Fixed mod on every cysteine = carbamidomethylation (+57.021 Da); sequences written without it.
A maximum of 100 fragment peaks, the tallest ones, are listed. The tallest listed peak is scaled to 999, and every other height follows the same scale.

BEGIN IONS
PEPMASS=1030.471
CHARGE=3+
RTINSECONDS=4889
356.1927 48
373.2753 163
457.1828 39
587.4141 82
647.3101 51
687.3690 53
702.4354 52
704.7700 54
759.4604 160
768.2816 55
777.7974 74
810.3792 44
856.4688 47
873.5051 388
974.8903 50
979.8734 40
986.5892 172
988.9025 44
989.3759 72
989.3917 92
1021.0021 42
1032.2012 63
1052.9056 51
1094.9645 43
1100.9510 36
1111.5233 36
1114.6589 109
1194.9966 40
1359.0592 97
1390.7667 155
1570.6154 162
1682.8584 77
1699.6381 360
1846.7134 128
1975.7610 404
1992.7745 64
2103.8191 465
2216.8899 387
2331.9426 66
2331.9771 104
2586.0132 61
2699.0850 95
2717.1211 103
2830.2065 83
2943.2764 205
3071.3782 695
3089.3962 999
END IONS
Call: DQSDYDKYNDYYEFEQLNGDTILIK
Chance of being right: 99%
Runners-up: none
Intensity explained: 74%
Cleavages seen: 13 of 24
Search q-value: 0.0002
Neutral mass: 3088.391 Da
Stretches of unproven order: D1-Y11, T21-I22
Annotated peaks: {"internal QLN": 356.19, "y3+": 373.28, "y5+": 587.41, "y12-NH3++": 687.37, "y6+": 702.44, "y7+": 759.46, "y8-NH3+": 856.47, "y8+": 873.51, "b15-NH3++": 979.87, "y9+": 986.59, "y10+": 1114.66, "b22++": 1359.06, "y12+": 1390.77, "b12+": 1570.62, "y14+": 1682.86, "b13+": 1699.64, "b14+": 1846.71, "b15+": 1975.76, "b16+": 2103.82, "b17+": 2216.89, "b21-H2O+": 2586.01, "b22-H2O+": 2699.09, "b22+": 2717.12, "b23+": 2830.21, "b24+": 2943.28, "precursor+": 3089.40}

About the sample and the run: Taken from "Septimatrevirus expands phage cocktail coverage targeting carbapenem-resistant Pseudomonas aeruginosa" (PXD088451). Protein cleavage by trypsin. Instrument: timsTOF HT.